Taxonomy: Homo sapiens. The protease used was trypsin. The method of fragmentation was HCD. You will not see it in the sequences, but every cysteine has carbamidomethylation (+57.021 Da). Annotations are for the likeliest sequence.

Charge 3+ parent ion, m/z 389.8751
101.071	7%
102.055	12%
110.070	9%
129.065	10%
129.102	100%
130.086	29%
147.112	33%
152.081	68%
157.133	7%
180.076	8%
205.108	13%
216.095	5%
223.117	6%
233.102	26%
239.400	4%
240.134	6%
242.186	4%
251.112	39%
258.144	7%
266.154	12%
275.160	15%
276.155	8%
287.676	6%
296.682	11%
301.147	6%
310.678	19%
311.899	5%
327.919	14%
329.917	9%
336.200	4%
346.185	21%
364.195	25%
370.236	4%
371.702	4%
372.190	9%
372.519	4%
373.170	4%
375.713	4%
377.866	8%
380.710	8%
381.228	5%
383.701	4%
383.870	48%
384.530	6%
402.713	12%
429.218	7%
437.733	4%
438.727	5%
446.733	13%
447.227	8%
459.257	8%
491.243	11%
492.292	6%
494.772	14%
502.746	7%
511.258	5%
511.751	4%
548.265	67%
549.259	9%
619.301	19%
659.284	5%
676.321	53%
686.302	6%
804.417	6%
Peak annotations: 147.112 = y1+; 276.155 = y2+; 491.243 = y4+; 548.265 = y5+; 619.301 = y6+; 676.321 = y7+; 804.417 = y8+; 402.713 = y8++; 459.257 = y9++; 494.772 = y10++; 180.076 = b1+; 251.112 = b2+; 364.195 = b3+; 492.292 = b4+; 275.160 = b5++; 310.678 = b6++; 446.733 = b9++; 511.258 = b10++; 129.102 = y1-H2O+; 130.086 = y1-NH3+; 258.144 = y2-H2O+; 372.190 = y3-H2O+; 373.170 = y3-NH3+; 301.147 = y6-H2O++; 233.102 = b2-H2O+; 346.185 = b3-H2O+; 266.154 = b5-H2O++; 380.710 = b8-H2O++; 502.746 = b10-NH3++; 152.081 = a1+; 223.117 = a2+; 336.200 = a3+; 383.870 = parent-H2O+++; 101.071 = int. GA-CO; 129.065 = int. GA; 216.095 = int. TN; 242.186 = int. LK; 102.055 = imm. E; 110.070 = imm. H
Suggested sequence: (ac)-HALKGAGTNEK
Confidence: very strong, 99%
Monoisotopic mass: 1166.6044 Da
Precursor mass error: -0.8 ppm
Matched intensity: 82%
Bonds covered: 9 of 10
Stretches of unproven order: T8-N9